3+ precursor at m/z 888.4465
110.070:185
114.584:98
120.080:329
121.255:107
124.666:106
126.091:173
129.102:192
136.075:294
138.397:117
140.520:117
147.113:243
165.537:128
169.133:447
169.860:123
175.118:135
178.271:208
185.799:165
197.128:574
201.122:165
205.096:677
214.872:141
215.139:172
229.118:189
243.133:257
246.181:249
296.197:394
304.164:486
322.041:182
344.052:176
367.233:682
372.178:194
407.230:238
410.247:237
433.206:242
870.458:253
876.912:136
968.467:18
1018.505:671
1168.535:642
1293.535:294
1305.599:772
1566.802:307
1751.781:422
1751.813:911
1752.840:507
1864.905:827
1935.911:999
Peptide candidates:
1. FGVEPVVAIN[Deamidated]AFIHDTDAEVEYVK - very likely
Bond coverage: 10 of 23
Precursor neutral mass: 2662.318 Da
Order not fixed by the main ion series: F1-G2, P5-V7, N10-I13, D15-Y22
Fragment matches:
147.113 y1
246.181 y2
1168.535 y10
1305.599 y11
1751.813 y15
1864.905 y16
968.467 y17²⁺
205.096 b2
304.164 b3
433.206 b4
129.102 y1-H2O
169.133 internal PV-CO
197.128 internal PV
201.122 internal VE-CO
229.118 internal VE
296.197 internal PVV
367.233 internal PVVA
110.070 Imm-H
120.080 Imm-F
136.075 Imm-Y

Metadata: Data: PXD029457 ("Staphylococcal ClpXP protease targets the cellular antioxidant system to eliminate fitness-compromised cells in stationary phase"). Derived from Staphylococcus aureus. Protease: trypsin. The measurements were made on Orbitrap Fusion Lumos.